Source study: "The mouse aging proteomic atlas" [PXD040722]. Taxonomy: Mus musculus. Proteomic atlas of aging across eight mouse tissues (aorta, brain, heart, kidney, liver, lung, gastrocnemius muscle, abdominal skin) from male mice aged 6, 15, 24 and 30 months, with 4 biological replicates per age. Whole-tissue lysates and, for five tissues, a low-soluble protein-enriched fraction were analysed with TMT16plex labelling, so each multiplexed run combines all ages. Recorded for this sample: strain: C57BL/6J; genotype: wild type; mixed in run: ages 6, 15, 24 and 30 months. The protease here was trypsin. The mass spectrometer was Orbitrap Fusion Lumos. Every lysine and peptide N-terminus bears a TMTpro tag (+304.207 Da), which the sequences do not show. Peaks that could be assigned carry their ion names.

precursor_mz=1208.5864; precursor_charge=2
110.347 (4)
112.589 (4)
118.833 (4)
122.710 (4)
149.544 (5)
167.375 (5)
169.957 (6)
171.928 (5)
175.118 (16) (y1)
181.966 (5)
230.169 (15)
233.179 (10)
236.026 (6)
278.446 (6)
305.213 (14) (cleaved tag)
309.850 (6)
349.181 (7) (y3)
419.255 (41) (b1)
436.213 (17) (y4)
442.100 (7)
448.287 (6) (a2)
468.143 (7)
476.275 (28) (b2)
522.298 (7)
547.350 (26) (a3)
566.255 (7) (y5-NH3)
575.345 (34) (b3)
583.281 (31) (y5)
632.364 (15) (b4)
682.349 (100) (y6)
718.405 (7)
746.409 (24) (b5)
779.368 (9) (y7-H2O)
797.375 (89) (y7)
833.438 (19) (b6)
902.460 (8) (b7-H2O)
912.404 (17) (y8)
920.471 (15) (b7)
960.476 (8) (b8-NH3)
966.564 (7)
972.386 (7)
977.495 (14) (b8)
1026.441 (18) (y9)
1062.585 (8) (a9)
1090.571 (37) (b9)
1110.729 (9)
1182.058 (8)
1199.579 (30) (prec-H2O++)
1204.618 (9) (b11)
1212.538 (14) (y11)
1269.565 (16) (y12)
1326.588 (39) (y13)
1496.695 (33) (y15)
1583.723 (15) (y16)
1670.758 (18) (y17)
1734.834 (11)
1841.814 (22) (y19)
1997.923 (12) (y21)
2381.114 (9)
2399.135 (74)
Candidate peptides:
1. NGVGNSSGLGGSVNDDVFSSSR, 99%
Modifications: only the fixed ones
Mass error: -0.2 ppm
Backbone bonds with an ion: 19 of 21
Neutral mass: 2415.158 Da